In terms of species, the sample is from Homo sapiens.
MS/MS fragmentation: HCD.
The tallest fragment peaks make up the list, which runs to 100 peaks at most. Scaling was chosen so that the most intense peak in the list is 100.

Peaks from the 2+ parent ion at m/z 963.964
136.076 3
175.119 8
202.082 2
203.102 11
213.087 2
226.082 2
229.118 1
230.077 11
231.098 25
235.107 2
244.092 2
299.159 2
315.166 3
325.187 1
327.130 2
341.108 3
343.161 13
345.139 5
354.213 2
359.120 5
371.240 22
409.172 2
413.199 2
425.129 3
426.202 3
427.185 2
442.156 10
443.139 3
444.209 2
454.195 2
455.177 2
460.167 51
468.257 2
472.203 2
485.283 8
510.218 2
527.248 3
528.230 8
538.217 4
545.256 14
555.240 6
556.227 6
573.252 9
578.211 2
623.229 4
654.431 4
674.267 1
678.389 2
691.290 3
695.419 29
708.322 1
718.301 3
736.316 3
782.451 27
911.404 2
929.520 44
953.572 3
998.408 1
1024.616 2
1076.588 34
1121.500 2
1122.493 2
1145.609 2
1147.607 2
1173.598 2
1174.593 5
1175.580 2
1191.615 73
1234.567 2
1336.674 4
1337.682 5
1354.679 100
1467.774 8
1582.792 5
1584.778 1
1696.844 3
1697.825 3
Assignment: TENDIYN[Deamidated]FFSPLNPVR 0.99
Calculated mass: 1925.9159 Da
Share of listed intensity explained: 88%
Bonds covered: 12 of 15
Annotated peaks: 175.119 y1 | 371.240 y3 | 485.283 y4 | 695.419 y6 | 782.451 y7 | 929.520 y8 | 1076.588 y9 | 1191.615 y10 | 1354.679 y11 | 1467.774 y12 | 1582.792 y13 | 1696.844 y14 | 231.098 b2 | 345.139 b3 | 460.167 b4 | 573.252 b5 | 736.316 b6 | 998.408 b8 | 354.213 y3-17 | 468.257 y4-17 | 678.389 y6-17 | 1173.598 y10-18 | 1174.593 y10-17 | 1336.674 y11-18 | 213.087 b2-18 | 327.130 b3-18 | 442.156 b4-18 | 443.139 b4-17 | 555.240 b5-18 | 556.227 b5-17 | 718.301 b6-18 | 203.102 a2 | 545.256 a5 | 708.322 a6 | 202.082 ND-28 internal | 226.082 EN-18 internal | 229.118 DI internal | 230.077 ND internal | 235.107 FS internal | 244.092 EN internal | 325.187 PLN internal | 341.108 END-18 internal | 343.161 NDI internal | 359.120 END internal | 472.203 ENDI internal | 136.076 imm Y | 1337.682 y11-18 M+1